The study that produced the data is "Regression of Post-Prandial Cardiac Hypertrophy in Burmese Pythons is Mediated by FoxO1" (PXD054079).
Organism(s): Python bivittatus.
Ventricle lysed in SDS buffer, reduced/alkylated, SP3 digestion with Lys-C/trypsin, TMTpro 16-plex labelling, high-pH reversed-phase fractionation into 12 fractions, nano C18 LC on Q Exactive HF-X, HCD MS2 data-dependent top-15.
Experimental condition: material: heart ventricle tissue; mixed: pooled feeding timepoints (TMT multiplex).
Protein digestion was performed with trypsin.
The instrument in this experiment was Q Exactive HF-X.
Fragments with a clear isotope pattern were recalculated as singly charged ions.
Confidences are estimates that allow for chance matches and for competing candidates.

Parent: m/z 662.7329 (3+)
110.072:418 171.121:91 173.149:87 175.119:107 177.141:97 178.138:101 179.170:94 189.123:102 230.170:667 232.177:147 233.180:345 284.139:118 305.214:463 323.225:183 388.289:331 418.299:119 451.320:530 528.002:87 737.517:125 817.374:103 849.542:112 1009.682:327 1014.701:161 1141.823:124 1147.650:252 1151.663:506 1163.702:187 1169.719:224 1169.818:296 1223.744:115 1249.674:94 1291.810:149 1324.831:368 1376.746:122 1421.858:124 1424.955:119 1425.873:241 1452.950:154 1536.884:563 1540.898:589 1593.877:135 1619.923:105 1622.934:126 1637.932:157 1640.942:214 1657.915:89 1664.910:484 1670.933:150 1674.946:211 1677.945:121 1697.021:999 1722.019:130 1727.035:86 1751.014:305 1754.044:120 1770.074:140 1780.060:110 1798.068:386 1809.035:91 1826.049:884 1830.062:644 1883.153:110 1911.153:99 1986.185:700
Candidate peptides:
1. [+304.2071]-K[+304.2071]K[+304.2071]PWEDTLG (confidence 0.99)
Mods: a TMTpro tag on the N-terminus, a TMTpro tag on K1 and a TMTpro tag on K2 | Molecular formula: C73[13C]21H151N15[15N]6O24 | Monoisotopic mass: 1985.1767 Da | Precursor mass error: +0.1 ppm | Backbone bonds with an ion: 6 of 8 | Protein: Mitochondrial inner membrane protein OXA1L isoform X1 (OXA1L, A0A9F2R4Q8) | Position in protein: 404-412 | Organism: Python bivittatus | Residues the ladder does not order: P3-W4, E5-D6
Peak annotations: y2 189.12 | y7 817.37 | y8 1249.67 | b1 737.52 | b2 1169.82 | b4 1452.95 | b6 1697.02 | b7 1798.07 | b8 1911.15 | b7-H2O 1780.06 | a2 1141.82 | a4 1424.96 | a7 1770.07 | a8 1883.15 | p 1986.19 | tag ion 305.21